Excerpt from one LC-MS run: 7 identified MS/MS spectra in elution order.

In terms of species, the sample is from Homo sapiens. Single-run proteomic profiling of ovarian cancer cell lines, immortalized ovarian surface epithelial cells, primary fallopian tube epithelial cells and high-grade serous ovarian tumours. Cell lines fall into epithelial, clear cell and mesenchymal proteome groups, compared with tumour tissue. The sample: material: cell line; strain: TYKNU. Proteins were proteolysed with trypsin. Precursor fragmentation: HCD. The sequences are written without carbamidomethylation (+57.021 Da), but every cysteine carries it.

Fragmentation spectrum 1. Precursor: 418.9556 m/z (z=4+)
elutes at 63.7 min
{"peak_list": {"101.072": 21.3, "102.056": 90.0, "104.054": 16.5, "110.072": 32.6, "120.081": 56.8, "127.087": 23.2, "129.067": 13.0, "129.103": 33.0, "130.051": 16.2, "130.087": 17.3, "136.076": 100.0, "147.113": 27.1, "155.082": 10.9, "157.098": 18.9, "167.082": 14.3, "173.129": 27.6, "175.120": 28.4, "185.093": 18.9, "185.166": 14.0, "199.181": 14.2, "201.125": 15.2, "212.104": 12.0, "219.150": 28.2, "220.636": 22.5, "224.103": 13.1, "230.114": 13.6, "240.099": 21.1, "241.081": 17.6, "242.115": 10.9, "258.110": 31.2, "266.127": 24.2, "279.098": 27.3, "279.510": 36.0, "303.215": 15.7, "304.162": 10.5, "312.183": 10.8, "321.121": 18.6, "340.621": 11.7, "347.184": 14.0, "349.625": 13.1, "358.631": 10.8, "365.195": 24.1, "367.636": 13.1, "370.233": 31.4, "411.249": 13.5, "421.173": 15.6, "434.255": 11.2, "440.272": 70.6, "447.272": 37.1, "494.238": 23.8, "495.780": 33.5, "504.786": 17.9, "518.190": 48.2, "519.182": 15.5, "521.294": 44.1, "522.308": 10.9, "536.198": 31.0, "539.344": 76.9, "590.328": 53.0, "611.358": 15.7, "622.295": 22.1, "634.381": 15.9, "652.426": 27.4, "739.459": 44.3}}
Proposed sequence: (carb)-Q(deam)EYDEAGPSIVHRK [probable, 95%]
Chemical formula: C71H109N21O26 | Mass error: +4.8 ppm
Fragment annotation: 147.113: y1, 303.215: y2, 440.272: y3, 539.344: y4, 652.426: y5, 739.459: y6, 370.233: y6(2+), 279.510: y7(3+), 447.272: y8(2+), 129.103: y1-H2O, 130.087: y1-NH3, 224.103: GPS-H2O internal, 240.099: EAG-H2O internal, 242.115: GPS internal, 258.110: EAG internal, 102.056: Imm-E, 110.072: Imm-H, 136.076: Imm-Y

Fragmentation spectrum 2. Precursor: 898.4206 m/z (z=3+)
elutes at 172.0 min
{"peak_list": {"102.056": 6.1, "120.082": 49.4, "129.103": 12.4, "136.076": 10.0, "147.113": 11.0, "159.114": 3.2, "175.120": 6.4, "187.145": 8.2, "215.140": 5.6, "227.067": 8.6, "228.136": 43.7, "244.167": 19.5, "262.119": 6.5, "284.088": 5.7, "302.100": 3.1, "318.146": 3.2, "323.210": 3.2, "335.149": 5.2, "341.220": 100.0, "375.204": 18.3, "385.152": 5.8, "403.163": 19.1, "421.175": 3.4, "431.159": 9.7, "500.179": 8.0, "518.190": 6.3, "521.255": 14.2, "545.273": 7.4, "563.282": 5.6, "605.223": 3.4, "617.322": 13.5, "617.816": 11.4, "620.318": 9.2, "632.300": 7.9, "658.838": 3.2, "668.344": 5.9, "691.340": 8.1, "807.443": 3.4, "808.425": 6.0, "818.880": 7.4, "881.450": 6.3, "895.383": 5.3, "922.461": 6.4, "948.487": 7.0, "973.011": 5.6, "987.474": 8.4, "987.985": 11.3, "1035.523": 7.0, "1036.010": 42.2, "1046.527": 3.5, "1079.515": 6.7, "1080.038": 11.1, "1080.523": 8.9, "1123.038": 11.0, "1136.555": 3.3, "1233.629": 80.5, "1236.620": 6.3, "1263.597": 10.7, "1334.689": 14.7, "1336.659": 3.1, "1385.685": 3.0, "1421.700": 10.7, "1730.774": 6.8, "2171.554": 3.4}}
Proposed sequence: EN(deam)GFSSPPQIKDEPEDDGYFVPPK [probable, 90%]
Chemical formula: C121H173N27O43 | Mass error: +8.1 ppm | Protein: DNA topoisomerase 1 (TOP1, P11387) | Protein positions: 107-130
Fragment annotation: 147.113: y1, 244.167: y2, 341.220: y3, 807.443: y7, 922.461: y8, 1263.597: y11, 632.300: y11(2+), 987.474: y17(2+), 1036.010: y18(2+), 1079.515: y19(2+), 1123.038: y20(2+), 302.100: b3, 129.103: y1-H2O, 323.210: y3-H2O, 227.067: b2-H2O, 284.088: b3-H2O, 431.159: b4-H2O, 518.190: b5-H2O, 605.223: b6-H2O, 102.056: a1, 120.082: Imm-F, 136.076: Imm-Y

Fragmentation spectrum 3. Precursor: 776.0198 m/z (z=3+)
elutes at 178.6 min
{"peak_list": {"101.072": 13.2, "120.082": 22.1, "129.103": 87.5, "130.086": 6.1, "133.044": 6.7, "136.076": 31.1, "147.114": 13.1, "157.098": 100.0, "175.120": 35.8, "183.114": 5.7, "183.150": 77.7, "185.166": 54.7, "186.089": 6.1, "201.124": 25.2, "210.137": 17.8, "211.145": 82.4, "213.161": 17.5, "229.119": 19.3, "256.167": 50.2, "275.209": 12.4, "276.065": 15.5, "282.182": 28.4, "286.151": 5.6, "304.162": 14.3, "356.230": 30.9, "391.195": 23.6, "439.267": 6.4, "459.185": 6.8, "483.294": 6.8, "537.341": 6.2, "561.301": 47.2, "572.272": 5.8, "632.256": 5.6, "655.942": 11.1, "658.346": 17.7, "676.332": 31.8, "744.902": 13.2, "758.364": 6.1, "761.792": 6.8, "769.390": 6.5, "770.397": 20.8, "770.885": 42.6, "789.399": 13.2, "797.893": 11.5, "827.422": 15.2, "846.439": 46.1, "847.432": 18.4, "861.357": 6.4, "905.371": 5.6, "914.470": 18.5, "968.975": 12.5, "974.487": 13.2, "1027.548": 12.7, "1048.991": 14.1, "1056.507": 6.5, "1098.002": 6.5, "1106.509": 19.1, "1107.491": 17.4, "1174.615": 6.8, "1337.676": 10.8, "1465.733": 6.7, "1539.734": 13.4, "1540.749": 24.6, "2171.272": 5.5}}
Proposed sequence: IDCDNLEQYFIQQGGGPDKK at M+1 [probable, 85%]
Chemical formula: C100H153N27O35S | Protein: ATP-dependent RNA helicase DDX1 (DDX1, Q92499) | Protein positions: 517-536
Fragment annotation: 147.114: y1, 275.209: y2, 658.346: y7, 914.470: y9, 1027.548: y10, 1174.615: y11, 1337.676: y12, 1465.733: y13, 797.893: y14(2+), 968.975: y17(2+), 1048.991: y18(2+), 1106.509: y19(2+), 229.119: b2, 129.103: y1-H2O, 130.086: y1-NH3, 769.390: y8-NH3, 789.399: y14-NH3(2+), 1098.002: y19-NH3(2+), 201.124: a2, 101.072: Imm-Q, 120.082: Imm-F, 133.044: Imm-C(cam), 136.076: Imm-Y, 770.397: y8-NH3 13C

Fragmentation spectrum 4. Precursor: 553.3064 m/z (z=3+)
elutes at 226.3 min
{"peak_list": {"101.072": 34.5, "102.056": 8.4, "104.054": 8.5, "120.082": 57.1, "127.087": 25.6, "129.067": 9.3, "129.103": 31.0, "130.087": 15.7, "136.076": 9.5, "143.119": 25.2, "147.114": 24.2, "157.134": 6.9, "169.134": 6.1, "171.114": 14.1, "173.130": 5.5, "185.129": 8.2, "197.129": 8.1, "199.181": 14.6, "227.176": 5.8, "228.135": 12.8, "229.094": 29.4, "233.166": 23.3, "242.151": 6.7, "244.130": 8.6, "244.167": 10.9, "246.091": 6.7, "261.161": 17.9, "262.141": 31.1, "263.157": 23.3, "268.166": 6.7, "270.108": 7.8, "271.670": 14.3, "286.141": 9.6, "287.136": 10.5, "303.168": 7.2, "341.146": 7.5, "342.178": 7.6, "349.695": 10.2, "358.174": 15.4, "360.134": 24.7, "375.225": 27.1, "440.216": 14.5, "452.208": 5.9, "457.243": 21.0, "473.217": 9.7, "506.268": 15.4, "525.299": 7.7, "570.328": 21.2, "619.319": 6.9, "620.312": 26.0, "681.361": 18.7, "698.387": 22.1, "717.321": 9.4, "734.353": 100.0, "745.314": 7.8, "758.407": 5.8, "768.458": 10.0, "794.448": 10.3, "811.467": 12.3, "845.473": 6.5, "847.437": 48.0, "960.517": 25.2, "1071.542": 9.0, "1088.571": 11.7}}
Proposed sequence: (carb)-VADKIQLINNMLDK [probable, 95%]
Chemical formula: C71H124N20O23S | Mass error: +6.3 ppm | Protein: Phosphoglycerate kinase 1 (PGK1, P00558) | Protein positions: 217-230
Fragment annotation: 147.114: y1, 262.141: y2, 375.225: y3, 506.268: y4, 620.312: y5, 734.353: y6, 847.437: y7, 960.517: y8, 457.243: b4, 570.328: b5, 698.387: b6, 349.695: b6(2+), 811.467: b7, 129.103: y1-H2O, 130.087: y1-NH3, 244.130: y2-H2O, 717.321: y6-NH3, 440.216: b4-NH3, 681.361: b6-NH3, 794.448: b7-NH3, 199.181: LI-CO internal, 227.176: LI internal, 228.135: IN internal, 229.094: NN internal, 242.151: IQ internal, 246.091: NM internal, 342.178: INN internal, 360.134: NNM internal, 473.217: INNM internal, 101.072: Imm-Q, 104.054: Imm-M

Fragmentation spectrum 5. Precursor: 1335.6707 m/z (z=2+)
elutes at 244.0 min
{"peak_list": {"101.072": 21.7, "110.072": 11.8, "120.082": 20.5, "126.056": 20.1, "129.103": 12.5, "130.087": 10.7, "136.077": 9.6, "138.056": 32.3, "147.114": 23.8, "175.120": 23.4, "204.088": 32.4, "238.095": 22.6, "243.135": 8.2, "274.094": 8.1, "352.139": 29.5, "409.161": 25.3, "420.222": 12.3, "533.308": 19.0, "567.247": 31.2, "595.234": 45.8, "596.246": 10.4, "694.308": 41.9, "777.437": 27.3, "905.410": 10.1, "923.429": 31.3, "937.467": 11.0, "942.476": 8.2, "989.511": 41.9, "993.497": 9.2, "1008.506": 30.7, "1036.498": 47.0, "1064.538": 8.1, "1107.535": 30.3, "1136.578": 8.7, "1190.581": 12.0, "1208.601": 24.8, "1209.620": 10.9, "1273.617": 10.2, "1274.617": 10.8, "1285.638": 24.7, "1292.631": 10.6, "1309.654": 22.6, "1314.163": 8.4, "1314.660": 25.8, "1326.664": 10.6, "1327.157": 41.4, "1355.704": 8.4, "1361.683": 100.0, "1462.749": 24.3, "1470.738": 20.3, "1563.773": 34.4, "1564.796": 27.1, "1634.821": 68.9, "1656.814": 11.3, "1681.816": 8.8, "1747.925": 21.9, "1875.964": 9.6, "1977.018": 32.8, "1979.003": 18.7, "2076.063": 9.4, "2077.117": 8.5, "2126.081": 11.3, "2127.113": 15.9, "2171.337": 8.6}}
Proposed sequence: (carb)-GHNGWVTQIATTPQFPDMILSASR [confident, 99%]
Chemical formula: C117H180N34O36S | Mass error: +9.3 ppm | Protein: Small ribosomal subunit protein RACK1 (RACK1, P63244) | Protein positions: 13-36
Fragment annotation: 175.120: y1, 420.222: y4, 533.308: y5, 777.437: y7, 989.511: y9, 1136.578: y10, 1361.683: y12, 1462.749: y13, 1563.773: y14, 1634.821: y15, 1747.925: y16, 1875.964: y17, 1977.018: y18, 2076.063: y19, 1285.638: y23(2+), 238.095: b2, 352.139: b3, 409.161: b4, 595.234: b5, 694.308: b6, 923.429: b8, 1036.498: b9, 1107.535: b10, 1208.601: b11, 1309.654: b12, 1681.816: b15, 905.410: b8-H2O, 1190.581: b11-H2O, 567.247: a5, 1008.506: a9, 1326.664: parent-H2O(2+), 1327.157: parent-NH3(2+), 101.072: Imm-Q, 110.072: Imm-H, 120.082: Imm-F

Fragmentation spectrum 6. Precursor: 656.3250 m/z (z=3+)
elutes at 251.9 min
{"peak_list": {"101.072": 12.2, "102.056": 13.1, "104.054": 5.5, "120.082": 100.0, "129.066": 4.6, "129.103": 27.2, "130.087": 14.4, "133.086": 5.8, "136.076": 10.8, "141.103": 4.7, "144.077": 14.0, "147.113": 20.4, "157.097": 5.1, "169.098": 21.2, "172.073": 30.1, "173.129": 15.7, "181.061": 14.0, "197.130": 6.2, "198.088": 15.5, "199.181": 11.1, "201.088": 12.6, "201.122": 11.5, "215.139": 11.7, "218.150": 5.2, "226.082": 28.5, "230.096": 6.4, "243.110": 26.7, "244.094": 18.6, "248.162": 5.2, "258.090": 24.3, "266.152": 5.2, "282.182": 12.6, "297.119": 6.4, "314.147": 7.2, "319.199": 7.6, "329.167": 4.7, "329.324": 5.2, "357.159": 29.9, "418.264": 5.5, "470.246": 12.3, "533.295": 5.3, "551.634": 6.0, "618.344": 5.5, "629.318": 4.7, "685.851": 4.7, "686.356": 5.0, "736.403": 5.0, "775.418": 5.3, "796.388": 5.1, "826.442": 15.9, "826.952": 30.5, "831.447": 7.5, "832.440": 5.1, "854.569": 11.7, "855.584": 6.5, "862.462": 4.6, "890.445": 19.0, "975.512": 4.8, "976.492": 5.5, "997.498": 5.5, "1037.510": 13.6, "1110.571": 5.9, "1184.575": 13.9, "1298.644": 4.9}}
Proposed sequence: (carb)-QAAPCVLFFDELDSIAK [confident, 99%]
Chemical formula: C88H135N21O28S | Mass error: +1.3 ppm | Protein: Transitional endoplasmic reticulum ATPase (VCP, P55072) | Protein positions: 568-584
Fragment annotation: 147.113: y1, 218.150: y2, 418.264: y4, 533.295: y5, 775.418: y7, 890.445: y8, 1037.510: y9, 1184.575: y10, 172.073: b1, 243.110: b2, 314.147: b3, 129.103: y1-H2O, 130.087: y1-NH3, 201.122: y2-NH3, 226.082: b2-NH3, 297.119: b3-NH3, 144.077: a1, 141.103: AP-CO internal, 169.098: AP internal, 230.096: PC-CO internal, 258.090: PC internal, 357.159: PCV internal, 470.246: PCVL internal, 101.072: Imm-Q, 102.056: Imm-E, 120.082: Imm-F

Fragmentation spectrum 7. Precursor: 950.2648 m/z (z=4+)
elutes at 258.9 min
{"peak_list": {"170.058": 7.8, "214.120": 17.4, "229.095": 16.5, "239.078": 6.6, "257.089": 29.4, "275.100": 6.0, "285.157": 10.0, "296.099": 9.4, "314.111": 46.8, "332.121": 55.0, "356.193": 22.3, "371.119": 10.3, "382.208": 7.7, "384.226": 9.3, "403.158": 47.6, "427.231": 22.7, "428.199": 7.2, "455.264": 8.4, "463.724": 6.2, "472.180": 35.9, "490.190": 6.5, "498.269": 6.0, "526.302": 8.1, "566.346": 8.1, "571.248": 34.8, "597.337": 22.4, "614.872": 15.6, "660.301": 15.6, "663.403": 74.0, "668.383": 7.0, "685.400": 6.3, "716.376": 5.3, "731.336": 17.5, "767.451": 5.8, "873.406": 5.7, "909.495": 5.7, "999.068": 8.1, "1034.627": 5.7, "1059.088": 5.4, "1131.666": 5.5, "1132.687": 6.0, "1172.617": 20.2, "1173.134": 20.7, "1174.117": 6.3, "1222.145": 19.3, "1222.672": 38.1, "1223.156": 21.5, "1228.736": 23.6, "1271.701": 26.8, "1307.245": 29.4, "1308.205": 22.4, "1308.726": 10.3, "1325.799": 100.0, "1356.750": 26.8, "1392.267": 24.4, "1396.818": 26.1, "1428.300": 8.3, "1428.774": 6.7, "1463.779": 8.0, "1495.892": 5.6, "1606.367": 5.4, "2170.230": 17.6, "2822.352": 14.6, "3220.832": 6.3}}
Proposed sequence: (carb)-GSSGASVAAAAAAAVAVVESMVTATEVAPPPPPVEVPIRK [confident, 99%]
Chemical formula: C166H277N45O54S | Mass error: +7.0 ppm | Protein: Chromodomain-helicase-DNA-binding protein 4 (CHD4, Q14839) | Protein positions: 220-259
Fragment annotation: 1034.627: y9, 1131.666: y10, 566.346: y10(2+), 1228.736: y11, 614.872: y11(2+), 1325.799: y12, 663.403: y12(2+), 1396.818: y13, 1495.892: y14, 999.068: y19(2+), 1172.617: y22(2+), 1222.145: y23(2+), 1271.701: y24(2+), 1307.245: y25(2+), 1356.750: y26(2+), 1392.267: y27(2+), 275.100: b3, 332.121: b4, 403.158: b5, 490.190: b6, 660.301: b8, 731.336: b9, 873.406: b11, 170.058: b2-H2O, 257.089: b3-H2O, 314.111: b4-H2O, 472.180: b6-H2O, 571.248: b7-H2O, 214.120: AAA internal, 285.157: AAAA internal